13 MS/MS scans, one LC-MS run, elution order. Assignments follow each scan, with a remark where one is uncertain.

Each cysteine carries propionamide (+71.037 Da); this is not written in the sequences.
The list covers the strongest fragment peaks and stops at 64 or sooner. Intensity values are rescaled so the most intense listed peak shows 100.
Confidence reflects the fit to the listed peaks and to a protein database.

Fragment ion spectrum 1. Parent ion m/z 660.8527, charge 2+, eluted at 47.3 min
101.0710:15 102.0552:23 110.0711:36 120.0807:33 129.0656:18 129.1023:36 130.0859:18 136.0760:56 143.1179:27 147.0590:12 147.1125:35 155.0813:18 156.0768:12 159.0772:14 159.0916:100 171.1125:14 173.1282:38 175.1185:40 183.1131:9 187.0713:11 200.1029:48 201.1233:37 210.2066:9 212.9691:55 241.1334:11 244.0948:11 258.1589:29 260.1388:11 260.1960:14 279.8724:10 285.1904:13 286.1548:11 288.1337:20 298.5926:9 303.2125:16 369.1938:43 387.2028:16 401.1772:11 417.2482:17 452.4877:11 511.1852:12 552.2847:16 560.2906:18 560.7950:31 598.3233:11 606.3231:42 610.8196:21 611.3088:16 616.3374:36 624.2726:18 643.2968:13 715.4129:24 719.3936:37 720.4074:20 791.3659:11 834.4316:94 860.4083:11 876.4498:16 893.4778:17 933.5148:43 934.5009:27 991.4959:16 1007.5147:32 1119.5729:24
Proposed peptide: VTWVDLTSDRK as its M+1 isotope
How sure: secure
Elemental formula: C58H94N16O19 | Observed mass: 1319.691 Da (M+1 peak) | Order taken from the database: T7-D9
Marked peaks: 147.1125 is y1+; 303.2125 is y2+; 606.3231 is y5+; 719.3936 is y6+; 834.4316 is y7+; 933.5148 is y8+; 1119.5729 is y9+; 560.2906 is y9++; 610.8196 is y10++; 201.1233 is b2+; 387.2028 is b3+; 129.1023 is y1-H2O+; 130.0859 is y1-NH3+; 183.1131 is b2-H2O+; 369.1938 is b3-H2O+; 173.1282 is a2+; 159.0916 is Imm-W; 560.7950 is y9++ isotope

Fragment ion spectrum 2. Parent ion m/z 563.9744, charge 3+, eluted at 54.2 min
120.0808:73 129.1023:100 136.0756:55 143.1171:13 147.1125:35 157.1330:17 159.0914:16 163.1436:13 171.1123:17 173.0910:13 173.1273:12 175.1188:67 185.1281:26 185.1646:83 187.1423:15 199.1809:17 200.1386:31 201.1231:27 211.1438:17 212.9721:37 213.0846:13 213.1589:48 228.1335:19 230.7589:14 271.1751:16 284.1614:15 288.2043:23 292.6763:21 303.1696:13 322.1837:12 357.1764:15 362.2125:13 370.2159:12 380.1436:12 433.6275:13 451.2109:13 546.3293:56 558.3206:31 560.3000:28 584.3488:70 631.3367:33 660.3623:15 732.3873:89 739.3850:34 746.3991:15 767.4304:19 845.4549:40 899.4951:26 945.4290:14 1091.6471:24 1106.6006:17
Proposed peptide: VLAGDKNFITAE(+14.02)ELR
How sure: uncertain
Also possible: VLAGDKNFITAEE(+14.02)LR (uncertain)
Observed mass: 1688.901 Da
Marked peaks under the best match: 175.1188 is y1+; 288.2043 is y2+; 560.3000 is y4+; 631.3367 is y5+; 732.3873 is y6+; 1106.6006 is y9+; 739.3850 is y13++; 213.1589 is b2+; 584.3488 is b6+; 292.6763 is b6++; 845.4549 is b8+; 271.1751 is y2-NH3+; 284.1614 is b6-NH3++; 185.1646 is a2+; 157.1330 is internal LA-CO; 173.0910 is internal TA; 185.1281 is internal LA; 357.1764 is internal LAGD; 120.0808 is Imm-F

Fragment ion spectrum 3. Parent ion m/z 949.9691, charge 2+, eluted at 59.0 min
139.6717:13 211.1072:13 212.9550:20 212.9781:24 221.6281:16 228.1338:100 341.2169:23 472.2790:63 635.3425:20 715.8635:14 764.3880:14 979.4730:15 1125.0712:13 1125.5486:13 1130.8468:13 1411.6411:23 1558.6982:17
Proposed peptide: VQIFGGNGFNTEYPVEK
How sure: probable
Elemental formula: C87H127N21O27 | Observed mass: 1897.924 Da | Termini: one end was not made by the enzyme | Order taken from the database: V1-Q2, G5-F9, N10-T11, P14-K17
Marked peaks: 472.2790 is y4+; 635.3425 is y5+; 764.3880 is y6+; 979.4730 is y8+; 1411.6411 is y13+; 1558.6982 is y14+; 228.1338 is b2+; 341.2169 is b3+; 211.1072 is b2-NH3+

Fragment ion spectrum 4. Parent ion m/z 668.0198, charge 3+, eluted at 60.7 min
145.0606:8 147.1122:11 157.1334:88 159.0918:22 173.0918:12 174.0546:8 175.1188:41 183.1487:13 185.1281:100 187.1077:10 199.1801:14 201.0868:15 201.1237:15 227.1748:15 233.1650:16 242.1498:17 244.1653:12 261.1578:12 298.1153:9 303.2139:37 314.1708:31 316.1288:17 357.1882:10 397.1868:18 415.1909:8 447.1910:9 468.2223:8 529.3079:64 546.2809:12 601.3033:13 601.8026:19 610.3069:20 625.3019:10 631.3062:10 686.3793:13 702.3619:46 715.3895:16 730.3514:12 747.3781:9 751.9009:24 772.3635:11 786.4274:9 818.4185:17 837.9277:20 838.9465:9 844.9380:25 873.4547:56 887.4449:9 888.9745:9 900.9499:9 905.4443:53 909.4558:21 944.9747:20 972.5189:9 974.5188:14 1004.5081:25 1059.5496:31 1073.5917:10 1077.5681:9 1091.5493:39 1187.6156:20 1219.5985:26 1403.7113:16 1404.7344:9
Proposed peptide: LAEWVAIQSVSAW(+31.99)PEKR
How sure: probable
Elemental formula: C91H140N24O27 | Observed mass: 2001.038 Da | Order taken from the database: A6-I7, P14-E15
Marked peaks: 175.1188 is y1+; 303.2139 is y2+; 529.3079 is y4+; 747.3781 is y5+; 818.4185 is y6+; 905.4443 is y7+; 1004.5081 is y8+; 1091.5493 is y9+; 546.2809 is y9++; 1219.5985 is y10+; 610.3069 is y10++; 1403.7113 is y12+; 702.3619 is y12++; 751.9009 is y13++; 844.9380 is y14++; 909.4558 is y15++; 944.9747 is y16++; 185.1281 is b2+; 314.1708 is b3+; 730.3514 is y5-NH3+; 887.4449 is y7-H2O+; 601.3033 is y10-H2O++; 900.9499 is y15-NH3++; 157.1334 is a2+; 173.0918 is internal AE-CO; 187.1077 is internal SV; 201.0868 is internal AE; 242.1498 is internal IQ; 298.1153 is internal EW-H2O; 316.1288 is internal EW; 159.0918 is Imm-W; 601.8026 is y10-H2O++ isotope

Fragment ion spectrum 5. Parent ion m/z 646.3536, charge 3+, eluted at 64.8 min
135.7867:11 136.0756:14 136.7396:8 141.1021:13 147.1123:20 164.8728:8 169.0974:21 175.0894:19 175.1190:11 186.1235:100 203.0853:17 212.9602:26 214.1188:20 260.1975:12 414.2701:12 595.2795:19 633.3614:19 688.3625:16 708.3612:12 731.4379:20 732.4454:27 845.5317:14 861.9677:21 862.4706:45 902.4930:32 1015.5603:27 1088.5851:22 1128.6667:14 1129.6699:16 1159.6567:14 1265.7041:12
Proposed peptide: NVTDQIHLITLANNELK as its M+1 isotope
How sure: probable
Elemental formula: C84H142N24O28 | Observed mass: 1936.039 Da (M+1 peak) | Order taken from the database: N1-V2, T3-I6, T10-L11, A12-E15
Marked peaks: 147.1123 is y1+; 260.1975 is y2+; 688.3625 is y6+; 902.4930 is y8+; 1015.5603 is y9+; 1128.6667 is y10+; 1265.7041 is y11+; 633.3614 is y11++; 861.9677 is y15++; 214.1188 is b2+; 186.1235 is a2+; 862.4706 is y15++ isotope; 1129.6699 is y10+ isotope

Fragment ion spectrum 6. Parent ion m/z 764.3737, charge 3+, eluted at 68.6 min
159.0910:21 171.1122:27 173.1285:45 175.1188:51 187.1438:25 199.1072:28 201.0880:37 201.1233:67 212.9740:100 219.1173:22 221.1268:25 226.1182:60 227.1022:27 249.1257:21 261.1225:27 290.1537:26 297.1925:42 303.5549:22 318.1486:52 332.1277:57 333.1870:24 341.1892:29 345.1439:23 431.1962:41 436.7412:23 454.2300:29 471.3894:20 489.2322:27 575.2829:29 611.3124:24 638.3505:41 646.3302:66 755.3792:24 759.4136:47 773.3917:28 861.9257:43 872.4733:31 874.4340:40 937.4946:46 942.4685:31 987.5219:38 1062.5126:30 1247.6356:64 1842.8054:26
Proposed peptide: AEMVVDPEATPYLDIANQTGR as its M+1 isotope
How sure: secure
Elemental formula: C98H156N26O35S | Observed mass: 2290.099 Da (M+1 peak) | Order taken from the database: A1-E2, V5-T10, P11-Y12, N17-Q18, T19-G20
Marked peaks: 175.1188 is y1+; 333.1870 is y3+; 575.2829 is y5+; 646.3302 is y6+; 759.4136 is y7+; 874.4340 is y8+; 987.5219 is y9+; 1247.6356 is y11+; 201.0880 is b2+; 332.1277 is b3+; 431.1962 is b4+; 489.2322 is internal PYLD

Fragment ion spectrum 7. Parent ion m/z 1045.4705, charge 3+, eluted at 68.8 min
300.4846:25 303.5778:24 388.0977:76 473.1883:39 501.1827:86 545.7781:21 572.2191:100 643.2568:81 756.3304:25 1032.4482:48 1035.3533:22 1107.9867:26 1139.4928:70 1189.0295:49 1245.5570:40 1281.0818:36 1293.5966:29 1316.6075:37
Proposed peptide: APESEELEMEFEDMESVPLDRASHAQR as its M+2 isotope
How sure: uncertain
Observed mass: 3133.390 Da (M+2 peak)
Marked peaks: 1189.0295 is y20++; 1245.5570 is y21++; 643.2568 is b6+; 756.3304 is b7+; 572.2191 is internal PESEE

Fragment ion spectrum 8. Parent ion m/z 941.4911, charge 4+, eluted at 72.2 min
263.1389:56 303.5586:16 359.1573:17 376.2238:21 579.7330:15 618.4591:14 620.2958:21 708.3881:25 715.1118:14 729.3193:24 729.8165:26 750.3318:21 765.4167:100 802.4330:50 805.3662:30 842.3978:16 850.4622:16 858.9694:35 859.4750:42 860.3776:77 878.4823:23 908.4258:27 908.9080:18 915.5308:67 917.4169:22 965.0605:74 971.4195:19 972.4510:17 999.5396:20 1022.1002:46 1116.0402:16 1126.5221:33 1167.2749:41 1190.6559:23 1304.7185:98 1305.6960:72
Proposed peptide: YVLEDEPKEEETEQIVIIGNKPVETIGFDSVIK as its M+2 isotope
How sure: probable
Elemental formula: C169H270N38O58 | Observed mass: 3761.935 Da (M+2 peak) | Order taken from the database: Y1-V2, E4-D5, E6-Q14, G19-K21, P22-T25, F28-K33
Marked peaks: 708.3881 is y6+; 765.4167 is y7+; 878.4823 is y8+; 1304.7185 is y12+; 802.4330 is y15++; 858.9694 is y16++; 915.5308 is y17++; 965.0605 is y18++; 263.1389 is b2+; 376.2238 is b3+; 620.2958 is b5+; 860.3776 is b14++; 850.4622 is y16-NH3++; 908.4258 is b15-NH3++; 359.1573 is internal TEQ; 859.4750 is y16++ isotope

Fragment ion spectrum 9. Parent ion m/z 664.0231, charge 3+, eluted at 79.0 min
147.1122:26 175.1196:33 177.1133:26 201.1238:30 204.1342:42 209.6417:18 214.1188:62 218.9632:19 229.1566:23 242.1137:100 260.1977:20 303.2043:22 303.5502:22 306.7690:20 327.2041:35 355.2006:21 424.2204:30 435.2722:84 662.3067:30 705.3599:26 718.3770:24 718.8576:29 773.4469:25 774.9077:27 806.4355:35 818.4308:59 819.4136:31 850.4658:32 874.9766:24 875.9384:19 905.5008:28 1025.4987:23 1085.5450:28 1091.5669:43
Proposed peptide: (+27.99)-NVLSLTDKGEVFNELVGK
How sure: probable
Elemental formula: C88H144N22O30 | Observed mass: 1989.047 Da | Order taken from the database: N1-V2, T6-K8, G9-E10, F12-L15
Marked peaks: 147.1122 is y1+; 204.1342 is y2+; 303.2043 is y3+; 806.4355 is y7+; 905.5008 is y8+; 1091.5669 is y10+; 718.3770 is y13++; 774.9077 is y14++; 818.4308 is y15++; 874.9766 is y16++; 242.1137 is b2+; 355.2006 is b3+; 1085.5450 is b10+; 424.2204 is b4-H2O+; 214.1188 is a2+; 327.2041 is a3+; 201.1238 is internal LS

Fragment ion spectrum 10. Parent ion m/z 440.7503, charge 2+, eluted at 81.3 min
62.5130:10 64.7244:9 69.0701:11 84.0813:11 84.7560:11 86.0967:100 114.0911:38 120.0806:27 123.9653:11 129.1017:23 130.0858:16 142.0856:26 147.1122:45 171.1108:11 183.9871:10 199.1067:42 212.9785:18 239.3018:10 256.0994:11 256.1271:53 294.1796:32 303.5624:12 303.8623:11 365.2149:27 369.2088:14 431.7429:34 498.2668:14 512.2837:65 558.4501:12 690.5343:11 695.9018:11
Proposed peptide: (+27.99)-IGGIFAFK
How sure: probable
Elemental formula: C44H65N9O10 | Observed mass: 879.486 Da | Order taken from the database: none
Marked peaks: 147.1122 is y1+; 294.1796 is y2+; 365.2149 is y3+; 512.2837 is y4+; 142.0856 is b1+; 199.1067 is b2+; 256.1271 is b3+; 369.2088 is b4+; 129.1017 is y1-H2O+; 130.0858 is y1-NH3+; 498.2668 is b5-H2O+; 114.0911 is a1+; 171.1108 is a2+; 431.7429 is precursor-H2O++; 84.0813 is Imm-K-NH3; 86.0967 is Imm-L/I; 120.0806 is Imm-F

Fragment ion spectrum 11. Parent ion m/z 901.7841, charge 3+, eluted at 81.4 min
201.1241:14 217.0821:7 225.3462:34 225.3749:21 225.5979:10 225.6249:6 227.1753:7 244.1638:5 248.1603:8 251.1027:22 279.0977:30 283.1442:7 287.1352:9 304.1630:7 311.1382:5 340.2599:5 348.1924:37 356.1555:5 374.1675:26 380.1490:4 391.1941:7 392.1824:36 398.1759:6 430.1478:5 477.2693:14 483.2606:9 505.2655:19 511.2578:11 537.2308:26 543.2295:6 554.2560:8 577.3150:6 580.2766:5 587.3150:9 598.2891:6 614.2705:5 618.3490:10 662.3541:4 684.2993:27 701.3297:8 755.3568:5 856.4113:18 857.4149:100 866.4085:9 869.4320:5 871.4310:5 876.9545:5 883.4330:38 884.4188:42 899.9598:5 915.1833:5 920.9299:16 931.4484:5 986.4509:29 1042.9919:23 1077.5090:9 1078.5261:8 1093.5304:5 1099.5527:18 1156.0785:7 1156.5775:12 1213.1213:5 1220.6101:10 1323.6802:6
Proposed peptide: DYLLLLMEGTDDGRLLEYDTQTK as its M+1 isotope
How sure: secure
Elemental formula: C118H188N28O42S | Observed mass: 2702.330 Da (M+1 peak) | Order taken from the database: D1-Y2, G9-D12, G13-E17, Y18-D19, T20-Q21, T22-K23
Marked peaks: 248.1603 is y2+; 477.2693 is y4+; 755.3568 is y6+; 1323.6802 is y11+; 662.3541 is y11++; 856.4113 is y15++; 920.9299 is y16++; 986.4509 is y17++; 1042.9919 is y18++; 1156.0785 is y20++; 279.0977 is b2+; 392.1824 is b3+; 505.2655 is b4+; 618.3490 is b5+; 1093.5304 is y9-NH3+; 374.1675 is b3-H2O+; 251.1027 is a2+; 340.2599 is internal LLL; 1156.5775 is y20++ isotope

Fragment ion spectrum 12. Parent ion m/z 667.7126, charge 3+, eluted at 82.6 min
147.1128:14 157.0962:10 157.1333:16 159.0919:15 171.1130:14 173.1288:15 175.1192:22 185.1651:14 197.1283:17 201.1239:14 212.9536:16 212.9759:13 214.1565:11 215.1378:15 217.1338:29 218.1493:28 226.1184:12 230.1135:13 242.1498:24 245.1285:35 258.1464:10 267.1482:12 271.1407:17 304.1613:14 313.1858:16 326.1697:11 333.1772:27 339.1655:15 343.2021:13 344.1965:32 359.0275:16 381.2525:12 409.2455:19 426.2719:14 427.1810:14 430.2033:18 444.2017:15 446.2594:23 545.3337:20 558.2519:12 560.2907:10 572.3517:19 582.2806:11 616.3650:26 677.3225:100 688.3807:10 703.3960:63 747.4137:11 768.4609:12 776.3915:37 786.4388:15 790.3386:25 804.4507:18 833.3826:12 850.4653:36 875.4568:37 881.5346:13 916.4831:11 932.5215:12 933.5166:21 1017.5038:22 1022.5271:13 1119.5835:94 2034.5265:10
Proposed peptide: QLAILTQLPFVVPFEER as its M+1 isotope
How sure: secure
Elemental formula: C95H150N22O25 | Observed mass: 2000.116 Da (M+1 peak) | Order taken from the database: Q1-L2, L5-Q7, P13-E15
Marked peaks: 175.1192 is y1+; 304.1613 is y2+; 677.3225 is y5+; 339.1655 is y5++; 776.3915 is y6+; 875.4568 is y7+; 1022.5271 is y8+; 1119.5835 is y9+; 560.2907 is y9++; 242.1498 is b2+; 313.1858 is b3+; 426.2719 is b4+; 768.4609 is b7+; 881.5346 is b8+; 409.2455 is b4-NH3+; 214.1565 is a2+; 344.1965 is internal PFV

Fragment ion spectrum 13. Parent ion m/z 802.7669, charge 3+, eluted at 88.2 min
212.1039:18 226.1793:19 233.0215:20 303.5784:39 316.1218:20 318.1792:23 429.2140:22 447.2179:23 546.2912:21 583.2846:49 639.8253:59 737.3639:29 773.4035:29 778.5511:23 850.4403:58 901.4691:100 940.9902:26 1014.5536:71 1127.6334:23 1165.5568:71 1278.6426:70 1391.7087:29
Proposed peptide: not identified
Observed mass: 2405.279 Da

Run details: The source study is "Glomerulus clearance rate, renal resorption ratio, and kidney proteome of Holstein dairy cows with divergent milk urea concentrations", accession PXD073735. This sample is of Bos taurus origin. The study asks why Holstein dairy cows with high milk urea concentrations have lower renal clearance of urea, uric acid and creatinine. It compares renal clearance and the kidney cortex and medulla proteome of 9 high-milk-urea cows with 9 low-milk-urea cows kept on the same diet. enzyme=trypsin. Instrument | Q Exactive HF.